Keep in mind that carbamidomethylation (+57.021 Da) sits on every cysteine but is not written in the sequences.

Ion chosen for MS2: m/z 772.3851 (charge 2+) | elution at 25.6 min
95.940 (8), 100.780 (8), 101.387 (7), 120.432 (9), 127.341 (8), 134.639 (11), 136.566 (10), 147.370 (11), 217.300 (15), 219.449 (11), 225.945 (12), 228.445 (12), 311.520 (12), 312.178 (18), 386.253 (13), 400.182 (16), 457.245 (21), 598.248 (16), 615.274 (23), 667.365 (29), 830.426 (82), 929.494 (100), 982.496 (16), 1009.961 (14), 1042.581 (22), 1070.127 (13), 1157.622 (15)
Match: DGSQNIVYGQAVHR, probability 90%
Calculated monoisotopic mass: 1542.7539 Da | Mass error: +1.1 ppm | Intensity explained: 54% | Backbone bonds with an ion: 5 of 13 | Precursor neutral mass: 1542.756 Da | Specificity: one end was not made by the enzyme
Peak assignments: 929.494 [y8], 830.426 [y7], 667.365 [y6], 615.274 [b6], 1042.581 [y9], 312.178 [y2], 598.248 [b6-NH3]

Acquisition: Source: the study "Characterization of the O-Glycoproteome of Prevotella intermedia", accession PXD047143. The sample under study is from Prevotella intermedia ATCC 25611 = DSM 20706. Protease used: trypsin. The experiment used Orbitrap Fusion Lumos as its mass spectrometer.